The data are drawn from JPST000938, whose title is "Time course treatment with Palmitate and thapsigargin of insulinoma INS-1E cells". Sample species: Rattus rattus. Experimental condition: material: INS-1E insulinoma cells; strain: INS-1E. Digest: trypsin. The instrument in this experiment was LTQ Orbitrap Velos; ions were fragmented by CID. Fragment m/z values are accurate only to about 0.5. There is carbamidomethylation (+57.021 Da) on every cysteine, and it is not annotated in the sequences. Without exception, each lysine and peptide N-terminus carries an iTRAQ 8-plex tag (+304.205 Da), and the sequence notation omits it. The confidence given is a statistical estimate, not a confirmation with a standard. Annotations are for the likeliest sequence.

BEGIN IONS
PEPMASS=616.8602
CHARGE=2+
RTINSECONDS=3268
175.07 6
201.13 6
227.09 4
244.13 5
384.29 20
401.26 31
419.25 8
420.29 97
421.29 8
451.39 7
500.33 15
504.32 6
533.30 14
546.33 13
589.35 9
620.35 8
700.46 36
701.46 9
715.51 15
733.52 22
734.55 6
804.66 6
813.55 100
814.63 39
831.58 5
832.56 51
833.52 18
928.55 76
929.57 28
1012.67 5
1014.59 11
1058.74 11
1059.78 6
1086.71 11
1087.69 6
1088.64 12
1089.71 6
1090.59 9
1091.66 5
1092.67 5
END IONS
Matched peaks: y1 +R = 175.07, y3 +PE = 401.26, y4 +V = 500.33, y6 +SL = 700.46, y7 +L = 813.55, b1 +D = 420.29, b2 +L = 533.30, b3 +S = 620.35, b4 +L = 733.52, b5 +V = 832.56, b7 +PE = 1058.74, y3-NH3 = 384.29, b4-H2O = 715.51, b1 isotope = 421.29, y6 isotope = 701.46, b4 isotope = 734.55, y7 isotope = 814.63, b5 isotope = 833.52, b7 isotope = 1059.78
Candidates, best first:
1. DLSLVPER, probability 0.99
Molecular formula: C47[13C]7H93N14[15N]O17
Error: -1.7 ppm
Cleavages seen: 6 of 7
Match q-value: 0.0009
Protein match: Tubulin-specific chaperone C (Tbcc, M0R7S2)
Residues: 20-27
Observed mass: 1231.706 Da